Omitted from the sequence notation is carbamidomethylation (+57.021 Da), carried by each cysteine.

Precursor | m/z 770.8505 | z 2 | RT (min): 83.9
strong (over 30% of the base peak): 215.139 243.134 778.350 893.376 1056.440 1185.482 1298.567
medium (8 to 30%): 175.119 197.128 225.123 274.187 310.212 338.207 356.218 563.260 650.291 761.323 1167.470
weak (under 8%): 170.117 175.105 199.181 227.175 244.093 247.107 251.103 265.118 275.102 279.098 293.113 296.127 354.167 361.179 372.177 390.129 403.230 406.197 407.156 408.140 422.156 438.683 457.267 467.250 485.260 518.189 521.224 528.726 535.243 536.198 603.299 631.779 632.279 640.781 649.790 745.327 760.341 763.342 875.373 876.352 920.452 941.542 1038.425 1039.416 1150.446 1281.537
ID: ELIEYDQSCEVR, probability 99%
Modified residues: only the fixed ones | Monoisotopic mass: 1539.6875 Da | Backbone bonds with an ion: 10 of 11 | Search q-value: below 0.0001 | Neutral mass: 1539.686 Da | Order taken from the database: E1-L2
Identified fragments:
- 175.12: y1
- 199.18: int. LI-CO
- 215.14: a2
- 225.12: b2-H2O
- 227.18: int. LI
- 243.13: b2
- 244.09: int. DQ
- 251.10: int. YD-CO
- 265.12: int. EY-CO
- 274.19: y2
- 275.10: int. EY-H2O
- 279.10: int. YD
- 293.11: int. EY
- 338.21: b3-H2O
- 356.22: b3
- 390.13: int. EYD-H2O
- 403.23: y3
- 406.20: int. IEY
- 407.16: int. YDQ
- 408.14: int. EYD
- 438.68: y7-NH3++
- 457.27: a4
- 467.25: b4-H2O
- 485.26: b4
- 521.22: int. IEYD
- 528.73: y8++
- 536.20: int. EYDQ
- 563.26: y4
- 632.28: y5-H2O
- 640.78: y10-H2O++
- 649.79: y10++
- 650.29: y5
- 760.34: y6-H2O
- 761.32: y6-NH3
- 778.35: y6
- 875.37: y7-H2O
- 876.35: y7-NH3
- 893.38: y7
- 1038.43: y8-H2O
- 1039.42: y8-NH3
- 1056.44: y8
- 1167.47: y9-H2O
- 1185.48: y9
- 1281.54: y10-NH3
- 1298.57: y10

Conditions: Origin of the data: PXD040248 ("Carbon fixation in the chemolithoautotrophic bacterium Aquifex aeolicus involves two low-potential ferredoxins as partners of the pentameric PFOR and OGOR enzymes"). The analysed material came from Aquifex aeolicus. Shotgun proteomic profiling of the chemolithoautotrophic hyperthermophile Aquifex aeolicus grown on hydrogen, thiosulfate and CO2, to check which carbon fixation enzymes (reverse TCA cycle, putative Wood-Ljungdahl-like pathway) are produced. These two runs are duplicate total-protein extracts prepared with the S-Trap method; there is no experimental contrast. Experimental condition: strain: VF5; material: cells; medium: SME mineral medium with thiosulfate under H2/CO2; time: late exponential phase; extract: total protein extract (5% SDS), S-Trap digestion. Digestion protease: trypsin. Spectra were recorded on Q Exactive using HCD fragmentation.